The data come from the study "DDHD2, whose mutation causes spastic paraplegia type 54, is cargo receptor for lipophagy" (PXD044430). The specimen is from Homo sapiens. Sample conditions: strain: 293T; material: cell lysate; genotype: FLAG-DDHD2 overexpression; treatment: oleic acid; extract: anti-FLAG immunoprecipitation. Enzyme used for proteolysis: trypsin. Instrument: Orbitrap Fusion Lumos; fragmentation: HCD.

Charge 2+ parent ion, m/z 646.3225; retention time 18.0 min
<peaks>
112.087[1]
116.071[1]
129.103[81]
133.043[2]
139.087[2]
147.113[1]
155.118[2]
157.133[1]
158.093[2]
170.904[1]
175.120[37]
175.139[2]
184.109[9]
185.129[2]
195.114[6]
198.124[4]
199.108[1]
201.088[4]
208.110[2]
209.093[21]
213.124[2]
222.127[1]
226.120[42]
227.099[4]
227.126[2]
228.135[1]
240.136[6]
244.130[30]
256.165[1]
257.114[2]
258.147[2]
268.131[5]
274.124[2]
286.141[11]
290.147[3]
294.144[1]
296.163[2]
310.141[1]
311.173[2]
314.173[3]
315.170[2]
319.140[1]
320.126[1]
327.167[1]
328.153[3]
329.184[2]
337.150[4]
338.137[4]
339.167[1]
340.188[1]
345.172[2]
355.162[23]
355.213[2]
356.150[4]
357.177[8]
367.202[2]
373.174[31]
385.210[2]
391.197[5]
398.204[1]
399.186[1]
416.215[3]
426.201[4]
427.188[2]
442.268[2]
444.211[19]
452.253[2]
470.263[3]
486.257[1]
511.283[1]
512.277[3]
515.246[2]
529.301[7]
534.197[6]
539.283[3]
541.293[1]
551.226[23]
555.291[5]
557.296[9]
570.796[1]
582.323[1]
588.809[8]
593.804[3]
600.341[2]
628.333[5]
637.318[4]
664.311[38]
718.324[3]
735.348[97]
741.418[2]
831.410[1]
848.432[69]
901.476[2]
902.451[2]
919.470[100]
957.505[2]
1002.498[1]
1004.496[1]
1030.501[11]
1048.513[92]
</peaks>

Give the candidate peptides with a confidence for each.
DKEALALC[+57.0215]TDR (secure, 99%)

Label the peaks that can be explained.
y1 at 175.120 | y2 at 290.147 | y3 at 391.197 | y4 at 551.226 | y5 at 664.311 | y6 at 735.348 | y7 at 848.432 | y8 at 919.470 | y9 at 1048.513 | y10++ at 588.809 | b2 at 244.130 | b3 at 373.174 | b4 at 444.211 | b5 at 557.296 | b6 at 628.333 | b7 at 741.418 | b9 at 1002.498 | y1-NH3 at 158.093 | y4-NH3 at 534.197 | y6-NH3 at 718.324 | y7-NH3 at 831.410 | y8-NH3 at 902.451 | y9-H2O at 1030.501 | b2-H2O at 226.120 | b3-H2O at 355.162 | b3-NH3 at 356.150 | b4-H2O at 426.201 | b4-NH3 at 427.188 | b5-H2O at 539.283 | a4 at 416.215 | a5 at 529.301 | a6 at 600.341 | prec-H2O++ at 637.318 | int(AL-CO) at 157.133 | int(AL) at 185.129 | int(EA) at 201.088 | int(KE-H2O) at 240.136 | int(ALA) at 256.165 | int(KE) at 258.147 | int(LC[+57.0215]) at 274.124 | int(EAL-H2O) at 296.163 | int(KEA-H2O) at 311.173 | int(EAL) at 314.173 | int(KEA) at 329.184 | int(EALA) at 385.210 | int(KEAL) at 442.268 | imm. R-NH3 at 112.087 | imm. C(cam) at 133.043

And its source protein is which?
Triacylglycerol hydrolase DDHD2 (DDHD2, O94830), residues 412 to 422.

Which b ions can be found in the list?
b2, b3, b4, b5, b6, b7 and b9.